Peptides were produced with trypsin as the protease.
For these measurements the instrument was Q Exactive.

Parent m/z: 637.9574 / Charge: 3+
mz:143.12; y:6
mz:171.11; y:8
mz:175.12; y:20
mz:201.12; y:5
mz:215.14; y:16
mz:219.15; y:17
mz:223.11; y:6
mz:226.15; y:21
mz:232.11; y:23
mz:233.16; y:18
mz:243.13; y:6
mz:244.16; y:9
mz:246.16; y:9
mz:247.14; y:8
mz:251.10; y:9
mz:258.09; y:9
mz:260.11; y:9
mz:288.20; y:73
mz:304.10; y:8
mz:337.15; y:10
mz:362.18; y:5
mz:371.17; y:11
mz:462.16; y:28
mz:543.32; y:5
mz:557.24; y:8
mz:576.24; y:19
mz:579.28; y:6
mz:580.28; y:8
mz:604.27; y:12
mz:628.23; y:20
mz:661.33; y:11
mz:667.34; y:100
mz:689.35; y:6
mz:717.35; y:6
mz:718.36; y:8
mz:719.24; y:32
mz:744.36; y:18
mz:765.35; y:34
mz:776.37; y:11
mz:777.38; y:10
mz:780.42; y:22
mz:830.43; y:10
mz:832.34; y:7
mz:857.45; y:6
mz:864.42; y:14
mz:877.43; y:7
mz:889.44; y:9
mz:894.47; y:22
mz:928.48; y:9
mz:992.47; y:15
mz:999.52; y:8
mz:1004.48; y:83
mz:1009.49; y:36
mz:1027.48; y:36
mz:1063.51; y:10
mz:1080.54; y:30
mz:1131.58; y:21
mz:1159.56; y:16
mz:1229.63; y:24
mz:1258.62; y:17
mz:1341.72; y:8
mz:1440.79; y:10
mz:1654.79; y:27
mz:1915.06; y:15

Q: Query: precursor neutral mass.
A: Using (m/z − 1.00728) × 3, the mass is 1910.850 Da.

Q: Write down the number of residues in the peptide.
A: The peptide is 16 residues long.

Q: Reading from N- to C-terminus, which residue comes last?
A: R, arginine.

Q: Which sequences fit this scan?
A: C[Carbamidomethyl]VSDPC[Carbamidomethyl]LADNITYDIR
Est. probability: 99%
Runners-up: n/a

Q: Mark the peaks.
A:
  175.12 y(1)+
  288.20 y(2)+
  667.34 y(5)+
  780.42 y(6)+
  894.47 y(7)+
  1009.49 y(8)+
  1080.54 y(9)+
  260.11 b(2)+
  462.16 b(4)+
  719.24 b(6)+
  992.47 y(8)-NH3+
  232.11 a(2)+
  557.24 internal PC[Carbamidomethyl]LAD